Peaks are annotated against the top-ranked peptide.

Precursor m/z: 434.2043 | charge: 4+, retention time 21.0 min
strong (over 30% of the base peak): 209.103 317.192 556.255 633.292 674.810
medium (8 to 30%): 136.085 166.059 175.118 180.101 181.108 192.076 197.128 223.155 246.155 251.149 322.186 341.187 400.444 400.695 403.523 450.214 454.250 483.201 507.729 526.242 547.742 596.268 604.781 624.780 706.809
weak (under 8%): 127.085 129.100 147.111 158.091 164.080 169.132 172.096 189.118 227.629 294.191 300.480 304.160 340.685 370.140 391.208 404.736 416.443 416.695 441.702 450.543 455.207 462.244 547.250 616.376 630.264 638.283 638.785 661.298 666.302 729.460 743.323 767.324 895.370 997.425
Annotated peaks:
ion	m/z
y1+	175.118
y2+	246.155
y3+	317.192
y4+	454.250
y4++	227.629
y6+	743.323
y7++	450.214
y7+++	300.480
y8++	507.729
y9++	556.255
y10++	604.781
y10+++	403.523
y11++	633.292
y12++	706.809
y14++++	416.443
b2+	209.103
b3+	322.186
b5+	526.242
y1-NH3+	158.091
y7-NH3++	441.702
y8-NH3+	997.425
y9-H2O++	547.250
y9-NH3++	547.742
y10-NH3++	596.268
y11-NH3++	624.780
y12-CH4SO++	674.810
b5-CH4SO+	462.244
a2+	181.108
a3+	294.191
int. HI-CO	223.155
int. HI	251.149
int. HIM[Oxidation]G	455.207
y14++++ iso1	416.695
Putative peptide: AHIM[Oxidation]GPPDRC[Carbamidomethyl]EHAAR
ID confidence: 0.99
Alternatives: none found
Chemical formula: C70H112N26O22S2
Calculated mass: 1732.7886 Da
Error: -0.3 ppm
Explained intensity: 74%
Protein's organism: Homo sapiens
Neutral mass: 1732.788 Da
Residues the ladder does not order: C10-E11

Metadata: organism=Homo sapiens. The sample: clinical group: histologically normal; time: fetal; material: liver; extract: basic reversed-phase peptide fractionation; method: basic reversed-phase fractionation, LTQ Orbitrap Elite; fraction: 34. Fragmented using HCD.